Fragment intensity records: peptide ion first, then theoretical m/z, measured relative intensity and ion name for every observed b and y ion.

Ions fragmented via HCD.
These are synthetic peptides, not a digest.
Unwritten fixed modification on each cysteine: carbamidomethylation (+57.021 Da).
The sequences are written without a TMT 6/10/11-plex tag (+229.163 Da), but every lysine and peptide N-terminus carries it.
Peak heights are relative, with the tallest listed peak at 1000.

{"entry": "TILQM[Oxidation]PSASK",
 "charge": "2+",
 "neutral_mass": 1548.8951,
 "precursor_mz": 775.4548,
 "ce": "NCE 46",
 "peakList": [[331.218,1000,"b1"],[376.276,290,"y1"],[444.302,700,"b2"],[463.308,200,"y2"],[534.345,170,"y3"],[557.386,410,"b3"],[621.377,100,"y4"],[685.445,260,"b4"],[718.430,300,"y5"],[929.533,30,"b6"]]}

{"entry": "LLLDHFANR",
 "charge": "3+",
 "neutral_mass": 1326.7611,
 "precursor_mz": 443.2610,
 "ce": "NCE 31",
 "peakList": [[175.119,140,"y1"],[254.137,10,"y4^2+"],[289.162,50,"y2"],[322.667,280,"y5^2+"],[343.254,210,"b1"],[360.199,510,"y3"],[380.180,50,"y6^2+"],[411.258,310,"b5^2+"],[436.722,10,"y7^2+"],[456.338,390,"b2"],[484.792,30,"b6^2+"],[493.264,30,"y8^2+"],[507.267,860,"y4"],[520.311,20,"b7^2+"],[569.422,150,"b3"],[577.332,20,"b8^2+"],[644.326,140,"y5"],[684.449,1000,"b4"],[759.353,80,"y6"],[821.508,50,"b5"],[872.437,20,"y7"]]}

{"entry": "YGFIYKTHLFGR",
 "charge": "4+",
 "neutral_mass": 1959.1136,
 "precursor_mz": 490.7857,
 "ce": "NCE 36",
 "peakList": [[175.119,340,"y1"],[232.140,80,"y2"],[315.180,170,"y5^2+"],[363.224,30,"y7^3+"],[365.703,50,"y6^2+"],[379.209,600,"y3"],[393.234,80,"b1"],[417.578,60,"y8^3+"],[450.255,380,"b2"],[455.273,50,"y9^3+"],[492.293,830,"y4"],[544.332,320,"y7^2+"],[597.323,1000,"b3"],[615.868,570,"b6^2+"],[625.864,450,"y8^2+"],[629.352,340,"y5"],[666.392,480,"b7^2+"],[682.406,150,"y9^2+"],[710.407,380,"b4"],[730.399,160,"y6"],[784.451,130,"y11^2+"],[873.471,80,"b5"]]}

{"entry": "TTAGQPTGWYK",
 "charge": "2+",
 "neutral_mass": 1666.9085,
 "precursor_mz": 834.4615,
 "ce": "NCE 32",
 "peakList": [[331.218,220,"b1"],[376.276,340,"y1"],[432.266,210,"b2"],[490.774,40,"y6^2+"],[503.303,220,"b3"],[539.339,310,"y2"],[560.324,230,"b4"],[688.383,810,"b5"],[725.418,100,"y3"],[782.440,210,"y4"],[785.435,20,"b6"],[883.488,70,"y5"],[886.483,90,"b7"],[943.505,100,"b8"],[980.540,1000,"y6"],[1108.599,50,"y7"],[1129.584,130,"b9"],[1165.620,190,"y8"],[1236.657,120,"y9"],[1292.647,100,"b10"],[1337.705,150,"y10"]]}

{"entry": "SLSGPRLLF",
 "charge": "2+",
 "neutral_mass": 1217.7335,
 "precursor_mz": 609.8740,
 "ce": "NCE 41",
 "peakList": [[166.086,169,"y1"],[279.170,130,"y2"],[317.202,416,"b1"],[414.250,844,"b6^2+"],[430.286,351,"b2"],[470.793,91,"b7^2+"],[517.318,662,"b3"],[527.335,156,"b8^2+"],[574.340,1000,"b4"],[645.408,143,"y5"],[671.393,65,"b5"],[702.430,169,"y6"],[789.462,325,"y7"],[902.546,286,"y8"]]}

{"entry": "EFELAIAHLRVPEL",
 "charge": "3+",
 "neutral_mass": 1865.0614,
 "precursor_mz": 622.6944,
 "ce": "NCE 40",
 "peakList": [[132.102,70,"y1"],[358.197,130,"y3"],[359.213,180,"b1"],[432.259,120,"y7^2+"],[506.281,220,"b2"],[570.816,50,"b8^2+"],[635.324,1000,"b3"],[705.409,120,"b10^2+"],[726.451,360,"y6"],[748.408,790,"b4"],[803.469,50,"b12^2+"],[819.445,840,"b5"],[863.510,340,"y7"],[932.529,140,"b6"],[934.547,410,"y8"],[1003.566,110,"b7"],[1047.631,90,"y9"],[1118.668,60,"y10"]]}

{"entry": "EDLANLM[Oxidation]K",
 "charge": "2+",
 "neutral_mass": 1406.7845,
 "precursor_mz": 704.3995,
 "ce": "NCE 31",
 "peakList": [[359.213,290,"b1"],[376.276,330,"y1"],[474.240,1000,"b2"],[523.311,130,"y2"],[587.324,330,"b3"],[636.395,130,"y3"],[658.361,280,"b4"],[750.438,140,"y4"],[772.404,290,"b5"],[821.475,150,"y5"],[885.488,300,"b6"],[934.559,280,"y6"],[1032.523,110,"b7"],[1049.586,140,"y7"]]}

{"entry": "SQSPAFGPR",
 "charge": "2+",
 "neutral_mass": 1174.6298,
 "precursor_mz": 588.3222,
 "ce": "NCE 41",
 "peakList": [[175.119,350,"y1"],[272.172,170,"y2"],[317.202,410,"b1"],[329.193,190,"y3"],[445.261,490,"b2"],[476.262,140,"y4"],[532.293,920,"b3"],[547.299,60,"y5"],[629.346,90,"b4"],[644.352,440,"y6"],[700.383,1000,"b5"],[731.383,260,"y7"],[847.451,310,"b6"],[859.442,190,"y8"],[904.473,260,"b7"]]}

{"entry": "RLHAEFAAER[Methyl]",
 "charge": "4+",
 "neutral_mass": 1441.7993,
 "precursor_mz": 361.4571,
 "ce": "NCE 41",
 "peakList": [[189.135,770,"y1"],[193.639,140,"b1^2+"],[212.810,30,"b3^3+"],[250.181,40,"b2^2+"],[318.177,390,"y2"],[318.711,1000,"b3^2+"],[354.229,330,"b4^2+"],[386.271,130,"b1"],[389.214,710,"y3"],[418.751,570,"b5^2+"],[460.251,200,"y4"],[492.285,30,"b6^2+"],[499.355,130,"b2"],[636.414,60,"b3"],[707.451,30,"b4"],[836.494,30,"b5"]]}

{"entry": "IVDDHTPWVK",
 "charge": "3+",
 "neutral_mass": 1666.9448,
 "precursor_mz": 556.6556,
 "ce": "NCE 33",
 "peakList": [[331.215,30,"y3^2+"],[343.254,50,"b1"],[376.276,440,"y1"],[379.742,640,"y4^2+"],[405.221,580,"b5^2+"],[430.266,60,"y5^2+"],[442.323,30,"b2"],[455.745,510,"b6^2+"],[475.344,600,"y2"],[504.272,20,"b7^2+"],[557.350,540,"b3"],[597.311,20,"b8^2+"],[661.423,300,"y3"],[672.377,630,"b4"],[758.476,1000,"y4"],[809.435,180,"b5"],[859.524,50,"y5"],[910.483,150,"b6"]]}

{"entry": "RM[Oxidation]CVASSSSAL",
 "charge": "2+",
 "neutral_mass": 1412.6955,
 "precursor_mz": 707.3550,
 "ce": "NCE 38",
 "peakList": [[132.102,571,"y1"],[203.139,714,"y2"],[290.171,111,"y3"],[377.203,79,"y4"],[386.271,159,"b1"],[432.225,79,"b5^2+"],[464.235,63,"y5"],[475.741,190,"b6^2+"],[519.257,302,"b7^2+"],[562.773,587,"b8^2+"],[606.289,1000,"b9^2+"],[641.808,365,"b10^2+"],[863.443,63,"b5"],[1211.571,95,"b9"]]}

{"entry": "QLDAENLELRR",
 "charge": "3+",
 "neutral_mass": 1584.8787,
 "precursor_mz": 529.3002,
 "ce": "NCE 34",
 "peakList": [[175.119,390,"y1"],[222.656,250,"y3^2+"],[287.177,30,"y4^2+"],[331.220,20,"y2"],[343.719,60,"y5^2+"],[358.229,210,"b1"],[400.741,460,"y6^2+"],[444.304,80,"y3"],[465.262,30,"y7^2+"],[471.313,130,"b2"],[500.780,1000,"y8^2+"],[558.294,40,"y9^2+"],[573.347,80,"y4"],[586.340,720,"b3"],[614.836,90,"y10^2+"],[657.377,280,"b4"],[686.431,20,"y5"],[706.391,200,"b10^2+"],[786.419,250,"b5"],[800.474,30,"y6"],[900.462,160,"b6"],[1013.547,20,"b7"],[1142.589,40,"b8"],[1255.673,10,"b9"]]}

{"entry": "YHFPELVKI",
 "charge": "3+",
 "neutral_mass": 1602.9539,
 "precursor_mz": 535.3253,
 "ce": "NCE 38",
 "peakList": [[132.102,10,"y1"],[265.650,150,"b2^2+"],[339.184,140,"b3^2+"],[387.710,50,"b4^2+"],[393.234,290,"b1"],[452.232,350,"b5^2+"],[464.307,70,"y6^2+"],[489.360,550,"y2"],[508.774,70,"b6^2+"],[530.292,1000,"b2"],[588.428,410,"y3"],[677.361,420,"b3"],[701.512,310,"y4"],[830.555,150,"y5"],[903.456,50,"b5"],[927.608,160,"y6"],[1016.540,10,"b6"]]}

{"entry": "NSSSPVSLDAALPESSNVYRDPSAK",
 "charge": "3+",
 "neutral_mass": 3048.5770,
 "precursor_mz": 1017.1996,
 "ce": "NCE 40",
 "peakList": [[344.213,380,"b1"],[376.276,350,"y1"],[431.245,320,"b2"],[447.313,120,"y2"],[518.277,430,"b3"],[534.345,70,"y3"],[605.309,810,"b4"],[631.398,1000,"y4"],[683.370,10,"y10^2+"],[702.362,30,"b5"],[726.886,40,"y11^2+"],[746.425,100,"y5"],[801.430,390,"b6"],[839.934,110,"y13^2+"],[888.462,250,"b7"],[896.476,30,"y14^2+"],[902.526,30,"y6"],[967.513,50,"y16^2+"],[1001.547,50,"b8"],[1065.589,50,"y7"],[1116.573,300,"b9"],[1164.657,30,"y8"],[1174.618,20,"y20^2+"],[1187.611,160,"b10"],[1258.648,110,"b11"],[1365.732,20,"y10"],[1371.732,40,"b12"],[1452.764,60,"y11"],[1581.807,20,"y12"],[1678.860,230,"y13"],[1791.944,40,"y14"],[1862.981,30,"y15"],[1934.018,20,"y16"]]}